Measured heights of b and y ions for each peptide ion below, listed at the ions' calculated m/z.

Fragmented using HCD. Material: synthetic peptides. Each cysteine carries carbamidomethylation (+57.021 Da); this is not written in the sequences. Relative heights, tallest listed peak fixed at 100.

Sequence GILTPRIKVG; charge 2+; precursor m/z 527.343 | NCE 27
171.113	47	b(2)
175.108	24	y(2)
284.197	41	b(3)
303.203	5	y(3)
335.224	9	y(6)^2
385.245	31	b(4)
385.748	25	y(7)^2
440.292	3	b(8)^2
442.290	97	y(8)^2
489.827	60	b(9)^2
498.832	8	y(9)^2
669.441	100	y(6)
751.482	5	b(7)
770.488	80	y(7)
879.577	33	b(8)
883.572	78	y(8)

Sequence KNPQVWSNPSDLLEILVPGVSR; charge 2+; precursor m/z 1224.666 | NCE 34
175.119	7	y(1)
243.145	8	b(2)
262.151	3	y(2)
340.198	1	b(3)
418.241	4	y(4)
468.257	6	b(4)
515.294	100	y(5)
567.325	13	b(5)
614.362	17	y(6)
727.446	14	y(7)
753.404	5	b(6)
954.479	9	b(8)
969.573	7	y(9)
1082.657	6	y(10)
1103.597	3	y(20)^2
1195.741	11	y(11)
1253.591	1	b(11)
1310.768	2	y(12)
1397.800	2	y(13)
1494.853	11	y(14)
1608.896	1	y(15)

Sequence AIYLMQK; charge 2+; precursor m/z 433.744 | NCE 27
147.113	4	y(1)
185.128	24	b(2)
275.171	10	y(2)
341.683	5	y(5)^2
348.192	5	b(3)
398.225	2	y(6)^2
406.212	28	y(3)
519.296	19	y(4)
682.359	100	y(5)
795.443	4	y(6)

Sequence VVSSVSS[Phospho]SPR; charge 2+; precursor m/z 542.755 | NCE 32
175.119	12	y(1)
199.144	82	b(2)
272.172	12	y(2)
286.176	12	b(3)
356.655	7	y(6)^2
359.204	16	y(3)
373.208	5	b(4)
443.687	4	y(8)^2
526.202	6	y(4)
613.234	15	y(5)
712.303	12	y(6)
799.335	19	y(7)
886.367	100	y(8)
985.435	9	y(9)

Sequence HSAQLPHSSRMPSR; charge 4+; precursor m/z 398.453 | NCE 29
175.119	11	y(1)
212.601	1	b(4)^2
225.098	10	b(2)
262.151	1	y(2)
296.135	4	b(3)
319.828	5	y(8)^3
352.179	10	y(9)^3
359.204	6	y(3)
367.192	2	y(6)^2
367.856	1	b(10)^3
389.873	2	y(10)^3
410.708	30	y(7)^2
424.194	26	b(4)
479.238	31	y(8)^2
490.244	5	y(4)
527.764	100	y(9)^2
537.278	8	b(5)
584.306	18	y(10)^2
634.331	1	b(6)
648.336	9	y(11)^2

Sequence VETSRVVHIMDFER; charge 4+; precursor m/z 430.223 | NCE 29
175.119	14	y(1)
229.118	11	b(2)
304.162	3	y(2)
341.198	7	b(9)^3
451.230	25	y(3)
454.751	9	b(8)^2
474.224	11	y(7)^2
497.258	50	y(12)^3
523.758	1	y(8)^2
540.272	82	y(13)^3
566.257	44	y(4)
573.299	7	b(5)
634.327	1	b(11)^2
672.367	32	b(6)
694.859	6	y(11)^2
697.297	100	y(5)
745.383	5	y(12)^2
771.436	11	b(7)
810.381	42	y(6)
947.440	4	y(7)

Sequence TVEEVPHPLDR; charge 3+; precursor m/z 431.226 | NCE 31
175.119	18	y(1)
201.123	30	b(2)
250.645	4	y(4)^2
290.146	3	y(2)
319.174	22	y(5)^2
367.701	48	y(6)^2
403.230	4	y(3)
417.235	9	y(7)^2
481.756	2	y(8)^2
500.283	100	y(4)
546.278	17	y(9)^2
595.812	2	y(10)^2
637.342	14	y(5)
734.394	87	y(6)
833.463	7	y(7)

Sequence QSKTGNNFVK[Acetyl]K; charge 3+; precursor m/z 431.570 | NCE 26
147.113	16	y(1)
208.647	2	y(3)^2
216.098	1	b(2)
282.181	9	y(4)^2
317.218	91	y(2)
339.203	2	y(5)^2
365.678	2	b(7)^2
416.287	100	y(3)
488.746	2	b(9)^2
502.262	4	b(5)
539.306	9	y(9)^2
563.355	40	y(4)
582.822	18	y(10)^2
616.305	5	b(6)
677.398	13	y(5)
730.348	5	b(7)
791.441	1	y(6)
848.462	5	y(7)
949.510	7	y(8)
976.485	3	b(9)

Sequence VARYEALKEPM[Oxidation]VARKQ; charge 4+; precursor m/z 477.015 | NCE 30
147.076	14	y(1)
171.113	5	b(2)
310.164	10	b(5)^2
327.214	5	b(3)
345.682	5	b(6)^2
368.206	5	y(9)^3
386.549	10	b(10)^3
405.901	5	y(10)^3
423.237	55	y(7)^2
429.580	10	y(11)^3
431.272	7	y(3)
435.560	5	b(11)^3
466.272	5	b(8)^2
487.758	10	y(8)^2
490.277	5	b(4)
492.262	5	b(13)^3
502.310	29	y(4)
530.793	26	b(9)^2
551.805	33	y(9)^2
578.982	12	y(14)^3
579.319	24	b(10)^2
586.994	10	b(15)^3
601.378	19	y(5)
602.661	100	y(15)^3
608.348	14	y(10)^2
619.320	21	b(5)
643.866	10	y(11)^2
652.837	7	b(11)^2
690.357	31	b(6)
803.441	17	b(7)
845.466	14	y(7)
1060.579	2	b(9)

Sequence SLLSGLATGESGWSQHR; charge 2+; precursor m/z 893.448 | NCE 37
175.119	48	y(1)
201.123	100	b(2)
312.178	22	y(2)
314.207	18	b(3)
401.239	5	b(4)
458.261	11	b(5)
522.236	3	y(9)^2
527.268	26	y(4)
571.345	4	b(6)
572.760	5	y(10)^2
608.279	2	y(11)^2
642.382	2	b(7)
693.331	2	y(13)^2
713.348	11	y(5)
770.369	24	y(6)
857.401	53	y(7)
986.444	15	y(8)
1043.465	71	y(9)
1144.513	73	y(10)
1215.550	71	y(11)
1328.634	14	y(12)
1385.656	21	y(13)
1472.688	27	y(14)
1585.772	4	y(15)

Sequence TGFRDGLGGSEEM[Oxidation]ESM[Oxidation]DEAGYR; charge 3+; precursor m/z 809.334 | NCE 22
159.076	1	b(2)
175.119	23	y(1)
338.182	14	y(2)
395.204	60	y(3)
429.177	7	y(7)^2
462.246	9	b(4)
466.241	48	y(4)
472.693	17	y(8)^2
474.730	6	b(10)^2
537.214	4	y(9)^2
539.252	15	b(11)^2
577.273	14	b(5)
595.283	26	y(5)
603.773	48	b(12)^2
610.732	37	y(10)^2
634.294	3	b(6)
675.253	18	y(11)^2
677.291	49	b(13)^2
710.310	56	y(6)
739.774	9	y(12)^2
741.812	56	b(14)^2
747.378	40	b(7)
783.290	5	y(13)^2
785.328	21	b(15)^2
804.400	23	b(8)
811.801	7	y(14)^2
840.312	19	y(15)^2
857.346	41	y(7)
858.846	9	b(16)^2
861.421	22	b(9)
916.359	15	b(17)^2
944.378	100	y(8)
948.453	27	b(10)
980.880	14	b(18)^2
1016.399	17	b(19)^2
1044.910	4	b(20)^2
1060.928	4	y(19)^2
1073.420	62	y(9)
1077.496	50	b(11)
1126.441	5	b(21)^2
1206.539	35	b(12)
1220.456	26	y(10)
1349.498	9	y(11)
1353.574	10	b(13)
1482.617	12	b(14)
1569.649	4	b(15)

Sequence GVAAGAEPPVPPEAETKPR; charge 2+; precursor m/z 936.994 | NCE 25
228.134	4	b(3)
272.172	3	y(2)
299.171	1	b(4)
356.193	2	b(5)
427.230	4	b(6)
512.775	3	y(9)^2
556.273	21	b(7)
653.325	2	b(8)
659.362	100	y(12)^2
723.883	5	y(13)^2
759.402	1	y(14)^2
787.912	3	y(15)^2
823.431	2	y(16)^2
849.446	14	b(10)
858.949	5	y(17)^2
927.489	2	y(8)
1024.542	40	y(9)
1220.663	9	y(11)
1317.716	79	y(12)
1446.759	7	y(13)
1517.796	1	y(14)
1574.817	4	y(15)